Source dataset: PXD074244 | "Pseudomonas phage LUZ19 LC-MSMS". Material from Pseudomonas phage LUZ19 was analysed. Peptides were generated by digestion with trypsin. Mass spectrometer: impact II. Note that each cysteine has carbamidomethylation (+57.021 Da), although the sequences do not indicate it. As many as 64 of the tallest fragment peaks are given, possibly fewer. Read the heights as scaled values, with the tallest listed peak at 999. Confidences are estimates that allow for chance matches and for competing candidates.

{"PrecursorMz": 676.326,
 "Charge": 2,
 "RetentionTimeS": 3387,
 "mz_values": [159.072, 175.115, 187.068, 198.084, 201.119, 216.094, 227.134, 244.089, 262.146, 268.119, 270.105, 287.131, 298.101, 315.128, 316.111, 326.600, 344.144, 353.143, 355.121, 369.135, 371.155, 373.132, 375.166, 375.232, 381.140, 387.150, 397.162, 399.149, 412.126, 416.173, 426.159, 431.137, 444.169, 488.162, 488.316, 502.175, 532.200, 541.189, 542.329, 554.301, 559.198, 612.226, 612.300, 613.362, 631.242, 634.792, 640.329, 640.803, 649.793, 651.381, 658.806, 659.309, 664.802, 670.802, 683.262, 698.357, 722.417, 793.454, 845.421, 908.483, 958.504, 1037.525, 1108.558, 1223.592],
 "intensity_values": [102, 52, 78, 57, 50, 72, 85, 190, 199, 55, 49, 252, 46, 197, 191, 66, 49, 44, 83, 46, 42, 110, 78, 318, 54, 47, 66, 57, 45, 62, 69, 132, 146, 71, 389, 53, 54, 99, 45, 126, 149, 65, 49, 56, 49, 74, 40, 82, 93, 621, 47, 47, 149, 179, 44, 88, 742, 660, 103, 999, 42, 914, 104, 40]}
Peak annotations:
y2 +SR	262.146
y3 +L	375.232
y4 +L	488.316
y5 +Y	651.381
y6 +A	722.417
y7 +A	793.454
y8 +D	908.483
y9 +E	1037.525
y10 +A	1108.558
y11 +N(+0.98)	1223.592
y11^2	612.300
y12^2 +G	640.803
b3 +AGN(+0.98)	244.089
b4 +A	315.128
b5 +E	444.169
b6 +D	559.198
b4-NH3	298.101
b5-H2O	426.159
b6-H2O	541.189
b7-H2O	612.226
b8-H2O	683.262
a3	216.094
a4	287.131
a5	416.173
int. N(+0.98)AE	316.111
int. GN(+0.98)AE	373.132
int. AEDA	387.150
int. N(+0.98)AED	431.137
Sequence: AGN(+0.98)AEDAAYLLSR
ID confidence: 0.95
Mods: deamidation on N3
Formula: C57H90N16O22
Matched intensity: 74%
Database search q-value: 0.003
Protein match: Internal virion protein (gp37, A9J7C5)
Location: 139-151
Organism: Pseudomonas phage
Observed mass: 1350.637 Da
Residues whose order the peaks leave open: S12-R13